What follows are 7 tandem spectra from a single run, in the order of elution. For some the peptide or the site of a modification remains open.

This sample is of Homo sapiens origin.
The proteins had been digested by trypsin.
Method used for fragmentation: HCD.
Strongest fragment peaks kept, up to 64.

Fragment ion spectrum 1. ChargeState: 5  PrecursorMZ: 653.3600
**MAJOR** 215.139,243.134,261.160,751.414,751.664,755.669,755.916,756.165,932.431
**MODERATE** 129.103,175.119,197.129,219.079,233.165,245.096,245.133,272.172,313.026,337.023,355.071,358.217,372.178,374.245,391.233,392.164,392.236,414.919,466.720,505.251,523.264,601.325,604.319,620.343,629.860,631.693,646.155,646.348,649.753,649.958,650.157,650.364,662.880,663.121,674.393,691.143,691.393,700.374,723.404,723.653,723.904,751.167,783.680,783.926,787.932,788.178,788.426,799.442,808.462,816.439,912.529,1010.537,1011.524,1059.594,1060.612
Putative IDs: {"LEEELDQEKKKYIMLEIKLRNSERAR picked at isotope +1": "60%"}
Neutral mass: 3261.764 Da (M+1 peak)
Fragment ions: 175.119 -> y1; 414.919 -> y10^3; 808.462 -> y13^2; 243.134 -> b2; 372.178 -> b3; 215.139 -> a2; 649.753 -> parent-NH3^5; 358.217 -> internal IML; 649.958 -> parent-NH3^5 iso1; 650.157 -> parent-NH3^5 iso2; 650.364 -> parent-NH3^5 iso3

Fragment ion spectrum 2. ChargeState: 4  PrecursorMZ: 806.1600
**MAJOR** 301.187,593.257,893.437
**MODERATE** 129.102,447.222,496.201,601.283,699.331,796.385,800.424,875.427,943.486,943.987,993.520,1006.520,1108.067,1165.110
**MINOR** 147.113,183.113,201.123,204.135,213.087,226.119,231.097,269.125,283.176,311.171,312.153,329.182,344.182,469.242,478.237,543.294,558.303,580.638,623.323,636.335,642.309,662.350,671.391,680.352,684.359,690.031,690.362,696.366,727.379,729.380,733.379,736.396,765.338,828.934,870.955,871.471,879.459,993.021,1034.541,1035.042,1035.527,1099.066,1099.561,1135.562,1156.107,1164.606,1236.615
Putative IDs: {"DKDEIKPQGFISLQGTQ[Deamidated]VTELPPGPEDPGK": "55%", "DKDEIKPQGFISLQGTQVTELPPGPEDPGK picked at isotope +1": "45%"}
The 1 Da shift has two readings: isotope or deamidation.
Organism: Homo sapiens
Neutral mass: 3220.611 Da
Fragment ions under the best match: 147.113 -> y1; 204.135 -> y2; 301.187 -> y3; 642.309 -> y6; 699.331 -> y7; 796.385 -> y8; 893.437 -> y9; 447.222 -> y9^2; 1006.520 -> y10; 1135.562 -> y11; 1236.615 -> y12; 601.283 -> b5; 729.380 -> b6; 636.335 -> b11^2; 736.396 -> b13^2; 800.424 -> b14^2; 828.934 -> b15^2; 879.459 -> b16^2; 943.987 -> b17^2; 993.520 -> b18^2; 696.366 -> b19^3; 1165.110 -> b21^2; 129.102 -> y1-H2O; 283.176 -> y3-H2O; 875.427 -> y9-H2O; 226.119 -> b2-H2O; 1035.042 -> b19-H2O^2; 1035.527 -> b19-NH3^2; 1099.561 -> b20-H2O^2; 183.113 -> internal IS-H2O; 201.123 -> internal IS; 213.087 -> internal DP; 231.097 -> internal TQ[Deamidated]; 311.171 -> internal SLQ-H2O; 329.182 -> internal SLQ; 344.182 -> internal TEL; 496.201 -> internal PGPED; 543.294 -> internal PQGFI; 593.257 -> internal PPGPED

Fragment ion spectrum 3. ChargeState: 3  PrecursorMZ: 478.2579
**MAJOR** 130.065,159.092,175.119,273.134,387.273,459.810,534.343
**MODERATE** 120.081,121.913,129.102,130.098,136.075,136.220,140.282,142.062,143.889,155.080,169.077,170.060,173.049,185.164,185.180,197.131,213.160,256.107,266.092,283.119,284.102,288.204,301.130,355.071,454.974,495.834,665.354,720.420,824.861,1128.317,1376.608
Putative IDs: {"NWQQRWFVLR": "99%"}
Precursor mass error: -0.4 ppm
Share of listed intensity explained: 55%
Organism: Homo sapiens
Neutral mass: 1431.752 Da
Order not fixed by the main ion series: N1-W2, Q3-R5
Fragment ions: 175.119 -> y1; 288.204 -> y2; 387.273 -> y3; 534.343 -> y4; 720.420 -> y5; 301.130 -> b2; 283.119 -> b2-H2O; 284.102 -> b2-NH3; 273.134 -> a2; 185.164 -> internal VL-CO; 213.160 -> internal VL; 120.081 -> immonium F; 159.092 -> immonium W

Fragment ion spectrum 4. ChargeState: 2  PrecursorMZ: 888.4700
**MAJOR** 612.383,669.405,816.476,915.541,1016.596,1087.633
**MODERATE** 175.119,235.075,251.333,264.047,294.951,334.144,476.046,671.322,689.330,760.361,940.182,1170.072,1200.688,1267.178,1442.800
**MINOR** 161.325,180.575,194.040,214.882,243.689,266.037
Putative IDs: {"M[Oxidation]SVQNLATVFGPNILR": "90%"}
Precursor mass error: -8.2 ppm
Share of listed intensity explained: 83%
Neutral mass: 1774.925 Da
Order not fixed by the main ion series: M1-S2, Q4-L6, P12-L15
Fragment ions: 175.119 -> y1; 612.383 -> y5; 669.405 -> y6; 816.476 -> y7; 915.541 -> y8; 1016.596 -> y9; 1087.633 -> y10; 1442.800 -> y13; 235.075 -> b2; 334.144 -> b3; 689.330 -> b6; 760.361 -> b7; 671.322 -> b6-H2O

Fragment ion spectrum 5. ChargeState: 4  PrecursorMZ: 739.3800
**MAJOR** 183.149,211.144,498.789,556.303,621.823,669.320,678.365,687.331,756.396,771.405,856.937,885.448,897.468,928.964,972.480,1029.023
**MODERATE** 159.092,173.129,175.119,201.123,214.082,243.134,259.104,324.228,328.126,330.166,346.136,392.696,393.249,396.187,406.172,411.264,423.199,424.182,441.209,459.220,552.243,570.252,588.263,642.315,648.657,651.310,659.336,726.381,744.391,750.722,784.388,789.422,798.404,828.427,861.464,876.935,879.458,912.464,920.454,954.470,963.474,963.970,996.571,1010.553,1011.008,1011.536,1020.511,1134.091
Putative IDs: {"GGGSSLEVPIISSGGNWLM[Oxidation]NGLSSLRGHR": "90%"}
Precursor mass error: +2.7 ppm
Share of listed intensity explained: 29%
Organism: Homo sapiens
Neutral mass: 2953.491 Da
Order not fixed by the main ion series: G1-S4, S12-H28
Fragment ions: 175.119 -> y1; 259.104 -> b4; 346.136 -> b5; 459.220 -> b6; 588.263 -> b7; 687.331 -> b8; 784.388 -> b9; 897.468 -> b10; 1010.553 -> b11; 876.935 -> y16-H2O^2; 920.454 -> y17-H2O^2; 963.970 -> y18-H2O^2; 1020.511 -> y19-H2O^2; 328.126 -> b5-H2O; 441.209 -> b6-H2O; 570.252 -> b7-H2O; 669.320 -> b8-H2O; 879.458 -> b10-H2O; 659.336 -> a8; 324.228 -> internal PII; 330.166 -> internal SLE; 159.092 -> immonium W

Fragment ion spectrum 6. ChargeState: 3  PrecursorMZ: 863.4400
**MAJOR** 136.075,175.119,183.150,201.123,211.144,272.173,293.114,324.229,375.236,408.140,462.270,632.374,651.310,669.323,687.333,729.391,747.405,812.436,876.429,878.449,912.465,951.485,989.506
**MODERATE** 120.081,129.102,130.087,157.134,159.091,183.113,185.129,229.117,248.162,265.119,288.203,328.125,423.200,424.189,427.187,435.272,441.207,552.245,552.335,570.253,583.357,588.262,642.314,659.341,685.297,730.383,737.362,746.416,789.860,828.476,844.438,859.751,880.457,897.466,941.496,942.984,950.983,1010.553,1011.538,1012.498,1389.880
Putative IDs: {"GGGSSLEVPIISSGGNWLMNGLSSLR": "90%"}
Precursor mass error: -3.2 ppm
Share of listed intensity explained: 38%
Organism: Homo sapiens
Neutral mass: 2587.298 Da
Order not fixed by the main ion series: G2-E7, P9-I10, S12-M19, G21-L22
Fragment ions: 175.119 -> y1; 288.203 -> y2; 375.236 -> y3; 462.270 -> y4; 632.374 -> y6; 746.416 -> y7; 844.438 -> y25^3; 588.262 -> b7; 687.333 -> b8; 897.466 -> b10; 1010.553 -> b11; 729.391 -> y7-NH3; 737.362 -> y14-H2O^2; 942.984 -> y18-NH3^2; 328.125 -> b5-H2O; 441.207 -> b6-H2O; 570.253 -> b7-H2O; 669.323 -> b8-H2O; 659.341 -> a8; 324.229 -> internal PII; 159.091 -> immonium W

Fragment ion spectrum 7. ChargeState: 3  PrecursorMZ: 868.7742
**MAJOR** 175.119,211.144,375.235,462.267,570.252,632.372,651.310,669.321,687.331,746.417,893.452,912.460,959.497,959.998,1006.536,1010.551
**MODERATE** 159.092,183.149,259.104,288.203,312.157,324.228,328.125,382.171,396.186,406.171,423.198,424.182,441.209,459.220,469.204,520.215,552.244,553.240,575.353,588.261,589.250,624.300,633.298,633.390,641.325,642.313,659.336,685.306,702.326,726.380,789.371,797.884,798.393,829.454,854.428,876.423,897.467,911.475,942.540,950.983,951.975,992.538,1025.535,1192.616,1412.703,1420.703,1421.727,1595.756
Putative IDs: {"GGGSSLEVPIISSGGNWLM[Oxidation]NGLSSLR": "99%"}
Precursor mass error: -0.2 ppm
Share of listed intensity explained: 78%
Organism: Homo sapiens
Neutral mass: 2603.301 Da
Order not fixed by the main ion series: G1-S4, S5-L6, P9-I10, G14-N16
Fragment ions: 175.119 -> y1; 288.203 -> y2; 375.235 -> y3; 462.267 -> y4; 575.353 -> y5; 632.372 -> y6; 746.417 -> y7; 893.452 -> y8; 1006.536 -> y9; 1192.616 -> y10; 1420.703 -> y13; 797.884 -> y15^2; 854.428 -> y16^2; 959.497 -> y18^2; 259.104 -> b4; 459.220 -> b6; 588.261 -> b7; 687.331 -> b8; 897.467 -> b10; 1010.551 -> b11; 1412.703 -> b16; 829.454 -> y8-CH4SO; 876.423 -> y8-NH3; 942.540 -> y9-CH4SO; 789.371 -> y15-NH3^2; 950.983 -> y18-NH3^2; 328.125 -> b5-H2O; 441.209 -> b6-H2O; 570.252 -> b7-H2O; 669.321 -> b8-H2O; 992.538 -> b11-H2O; 659.336 -> a8; 183.149 -> internal PI-CO; 211.144 -> internal PI; 324.228 -> internal PII; 159.092 -> immonium W; 798.393 -> y15^2 iso1; 959.998 -> y18^2 iso1